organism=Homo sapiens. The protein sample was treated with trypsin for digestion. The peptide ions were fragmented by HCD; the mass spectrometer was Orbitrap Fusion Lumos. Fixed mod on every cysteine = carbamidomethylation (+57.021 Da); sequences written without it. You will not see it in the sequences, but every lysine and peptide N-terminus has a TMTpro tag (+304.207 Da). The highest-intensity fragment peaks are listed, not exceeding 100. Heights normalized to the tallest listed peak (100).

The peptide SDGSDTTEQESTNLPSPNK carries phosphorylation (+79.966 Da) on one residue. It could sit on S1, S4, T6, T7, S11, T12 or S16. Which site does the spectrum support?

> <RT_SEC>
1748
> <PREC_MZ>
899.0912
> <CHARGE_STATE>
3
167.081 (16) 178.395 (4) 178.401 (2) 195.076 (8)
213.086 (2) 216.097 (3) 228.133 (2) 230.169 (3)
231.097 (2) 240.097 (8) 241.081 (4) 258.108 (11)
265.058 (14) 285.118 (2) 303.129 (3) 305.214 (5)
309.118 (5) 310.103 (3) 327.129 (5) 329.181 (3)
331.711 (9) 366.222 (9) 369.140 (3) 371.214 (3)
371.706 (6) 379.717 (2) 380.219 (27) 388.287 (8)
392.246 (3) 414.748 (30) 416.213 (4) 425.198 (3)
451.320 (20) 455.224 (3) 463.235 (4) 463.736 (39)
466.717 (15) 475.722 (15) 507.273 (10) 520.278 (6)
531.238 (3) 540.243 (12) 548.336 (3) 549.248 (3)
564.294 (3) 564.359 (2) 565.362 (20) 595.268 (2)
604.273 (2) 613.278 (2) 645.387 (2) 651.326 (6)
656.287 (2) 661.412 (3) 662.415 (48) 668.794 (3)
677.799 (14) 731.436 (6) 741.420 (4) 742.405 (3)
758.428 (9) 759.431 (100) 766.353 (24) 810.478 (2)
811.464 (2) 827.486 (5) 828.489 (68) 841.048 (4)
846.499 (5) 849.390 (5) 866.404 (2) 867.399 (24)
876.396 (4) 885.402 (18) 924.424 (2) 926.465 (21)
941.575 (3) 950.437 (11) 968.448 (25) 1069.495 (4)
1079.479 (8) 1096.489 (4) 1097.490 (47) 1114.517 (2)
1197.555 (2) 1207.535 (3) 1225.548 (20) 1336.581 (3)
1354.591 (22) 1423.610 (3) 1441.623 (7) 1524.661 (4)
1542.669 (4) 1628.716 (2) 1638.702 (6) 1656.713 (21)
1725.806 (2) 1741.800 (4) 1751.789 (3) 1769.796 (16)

site: S16 | peptide: SDGSDTTEQESTNLPS[+79.9663]PNK. The signal assigned to y_5^2+ at 463.736, y_5 at 926.465 and b_13 at 1656.713 is compatible with S16 and not with T12. The signal assigned to y_5^2+ at 463.736, y_5 at 926.465 and b_13 at 1656.713 is compatible with S16 and not with S11. A modification at S16 accounts for y_5^2+ at 463.736, b_7 at 968.448 and b_8 at 1097.490, whereas one at T7 does not.

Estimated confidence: near certain
Ions assigned: 828.49 y_5-98; 662.42 y_3; 1097.49 b_8; 463.74 y_5^2+; 414.75 y_5-98^2+; 968.45 b_7; 867.40 b_6; 766.35 b_5; 1354.59 b_10; 1656.71 b_13; 926.47 y_5; 565.36 y_2; 1225.55 b_9; 451.32 y_1; 1769.80 b_14; 265.06 int PS[+79.9663]; 950.44 b_7-18; 258.11 int EQ; 507.27 b_2; 366.22 y_4-98^2+; 331.71 y_3^2+; 1079.48 b_8-18; 240.10 int EQ-18; 1441.62 b_11; 651.33 b_4; 731.44 y_4-98; 520.28 y_6^2+; 1638.70 b_13-18; 305.21 tag ion; 849.39 b_6-18; 1524.66 b_12-18; 1542.67 b_12; 416.21 int STNL; 1069.50 a_8; 1741.80 a_14; 216.10 int TN; 392.25 b_1; 1423.61 b_11-18; 564.29 b_3; 548.34 y_2-17; 1336.58 b_10-18; 455.22 y_5-17^2+; 1751.79 b_14-18; 329.18 int TNL; 941.58 y_6-98; 303.13 int STN; 1207.54 b_9-18; 1197.56 a_9; 1628.72 a_13; 231.10 int TE; 285.12 int STN-18; 213.09 int TE-18; 228.13 int NL; 645.39 y_3-17